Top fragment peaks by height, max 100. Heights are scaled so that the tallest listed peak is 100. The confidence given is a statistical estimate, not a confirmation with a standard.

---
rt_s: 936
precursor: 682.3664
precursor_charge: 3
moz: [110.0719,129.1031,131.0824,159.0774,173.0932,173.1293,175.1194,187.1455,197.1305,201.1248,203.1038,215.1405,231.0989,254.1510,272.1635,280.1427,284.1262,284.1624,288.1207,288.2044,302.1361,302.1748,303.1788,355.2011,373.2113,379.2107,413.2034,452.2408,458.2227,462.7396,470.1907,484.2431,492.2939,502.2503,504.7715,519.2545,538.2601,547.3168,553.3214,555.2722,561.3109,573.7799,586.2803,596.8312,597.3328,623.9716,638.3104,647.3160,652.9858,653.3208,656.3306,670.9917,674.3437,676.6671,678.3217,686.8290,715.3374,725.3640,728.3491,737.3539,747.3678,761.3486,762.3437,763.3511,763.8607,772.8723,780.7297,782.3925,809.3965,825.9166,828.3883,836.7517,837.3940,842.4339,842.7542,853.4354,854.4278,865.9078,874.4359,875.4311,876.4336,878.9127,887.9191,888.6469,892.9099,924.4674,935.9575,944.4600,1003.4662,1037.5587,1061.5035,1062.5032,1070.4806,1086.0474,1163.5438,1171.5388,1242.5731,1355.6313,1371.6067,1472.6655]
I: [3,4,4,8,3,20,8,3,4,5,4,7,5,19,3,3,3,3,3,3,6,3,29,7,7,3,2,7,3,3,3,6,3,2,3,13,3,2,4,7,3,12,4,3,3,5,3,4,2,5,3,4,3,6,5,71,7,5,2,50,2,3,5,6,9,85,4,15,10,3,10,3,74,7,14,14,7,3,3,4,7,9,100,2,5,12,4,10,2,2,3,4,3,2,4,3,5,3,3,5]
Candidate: AAHVLKQEMLAAGGDAAVHR - 0.90
PTMs: none
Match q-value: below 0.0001
Species: Acididesulfobacillus acetoxydans
Order taken from the database: A1-H3, K6-M9, G14-D15, A16-H19
Ions assigned:
110.07	Imm-H
175.12	y1
280.14	b3
379.21	b4
462.74	y10^2
492.29	b5
504.77	b9^2
553.32	y5
561.31	b10^2
596.83	b11^2
597.33	b11^2 isotope
725.36	y7
782.39	y8
853.44	y9
924.47	y10
1037.56	y11
Likely also present: ASLTEATPEAGDRLDTDGAR (3+, m/z 682.67): b2 159.08, b3 272.16, y3 303.18, b4 373.21, b5 502.25, y5 519.25, y7 747.37

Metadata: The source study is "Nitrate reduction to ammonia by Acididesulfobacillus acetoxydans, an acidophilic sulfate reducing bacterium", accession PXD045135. Organism: Acididesulfobacillus acetoxydans. Recorded for this sample: strain: DSM 29876; material: cells; medium: anoxic basal medium with glycerol and yeast extract; time: mid-exponential phase; treatment: nitrate as electron acceptor (20 mM nitrate). The proteins were cleaved with trypsin. Instrument: Orbitrap Exploris 480, HCD.